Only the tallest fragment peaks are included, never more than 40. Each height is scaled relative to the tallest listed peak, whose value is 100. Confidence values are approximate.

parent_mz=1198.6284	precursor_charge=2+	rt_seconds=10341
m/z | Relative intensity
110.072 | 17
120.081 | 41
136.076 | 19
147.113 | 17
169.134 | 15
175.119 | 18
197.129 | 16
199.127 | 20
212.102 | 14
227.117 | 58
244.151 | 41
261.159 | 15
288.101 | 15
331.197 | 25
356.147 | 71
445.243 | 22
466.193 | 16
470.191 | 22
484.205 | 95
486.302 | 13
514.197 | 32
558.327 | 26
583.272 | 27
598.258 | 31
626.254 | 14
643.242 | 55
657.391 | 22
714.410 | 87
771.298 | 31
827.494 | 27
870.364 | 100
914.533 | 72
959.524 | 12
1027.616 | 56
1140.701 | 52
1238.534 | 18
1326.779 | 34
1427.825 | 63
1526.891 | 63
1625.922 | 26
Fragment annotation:
* 147.11 = y1+
* 212.10 = int NP
* 288.10 = b2+
* 331.20 = y3+
* 356.15 = int PEE
* 445.24 = y4+
* 470.19 = int NPEE
* 484.21 = int PEEQ
* 514.20 = b4+
* 558.33 = y5+
* 583.27 = int PEEQV
* 643.24 = b5+
* 657.39 = y6+
* 714.41 = y7+
* 771.30 = b6+
* 827.49 = y8+
* 870.36 = b7+
* 914.53 = y9+
* 1027.62 = y10+
* 1140.70 = y11+
* 1326.78 = y12+
* 1427.83 = y13+
* 1526.89 = y14+
Peptide call: (ac)-MNPEEQVVTWLISLGVLNSPK (confident, 99%)
Modifications: acetylation on the N-terminus; Theoretical neutral mass: 2395.2457 Da; Matched intensity: 72%; Protein: Rho guanine nucleotide exchange factor 6 (ARHGEF6, Q5ZLR6); Organism: Gallus gallus; Residues the ladder does not order: M1-N2, P3-E4, S19-P20

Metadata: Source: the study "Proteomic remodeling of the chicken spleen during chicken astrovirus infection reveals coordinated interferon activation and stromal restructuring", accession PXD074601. Sample species: Gallus gallus. The sample: strain: specific-pathogen-free White Leghorn; material: spleen; time: 4 days post-infection. The protease used was trypsin. Run on Q Exactive.